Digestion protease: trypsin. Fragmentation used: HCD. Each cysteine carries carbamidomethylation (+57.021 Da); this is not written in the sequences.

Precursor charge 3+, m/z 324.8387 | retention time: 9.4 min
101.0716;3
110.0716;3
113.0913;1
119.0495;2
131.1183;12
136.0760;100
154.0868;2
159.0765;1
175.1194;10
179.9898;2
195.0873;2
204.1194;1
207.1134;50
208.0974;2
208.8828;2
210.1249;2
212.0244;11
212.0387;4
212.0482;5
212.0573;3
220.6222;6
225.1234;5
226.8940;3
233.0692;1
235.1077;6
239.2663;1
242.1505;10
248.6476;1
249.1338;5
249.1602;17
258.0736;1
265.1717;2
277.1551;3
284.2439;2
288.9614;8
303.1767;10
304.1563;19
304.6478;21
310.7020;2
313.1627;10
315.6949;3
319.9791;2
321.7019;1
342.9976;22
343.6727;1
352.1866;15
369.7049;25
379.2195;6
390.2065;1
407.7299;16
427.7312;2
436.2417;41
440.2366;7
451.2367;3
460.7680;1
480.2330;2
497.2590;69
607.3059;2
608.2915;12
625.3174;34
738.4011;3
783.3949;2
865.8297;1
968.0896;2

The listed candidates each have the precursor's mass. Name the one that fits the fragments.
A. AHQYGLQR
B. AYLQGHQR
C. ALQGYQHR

AYLQGHQR, candidate B. The matched b and y ions number 3 for A, 12 for B and 4 for C.

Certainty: very strong, 99%
Interpreted peaks:
175.1194 y1
303.1767 y2
440.2366 y3
220.6222 y3++
497.2590 y4
249.1338 y4++
625.3174 y5
313.1627 y5++
738.4011 y6
369.7049 y6++
451.2367 y7++
235.1077 b2
480.2330 y4-NH3
608.2915 y5-NH3
304.6478 y5-NH3++
207.1134 a2
195.0873 int. GH
242.1505 int. LQ
249.1602 int. YL-CO
277.1551 int. YL
101.0716 immonium Q
110.0716 immonium H
136.0760 immonium Y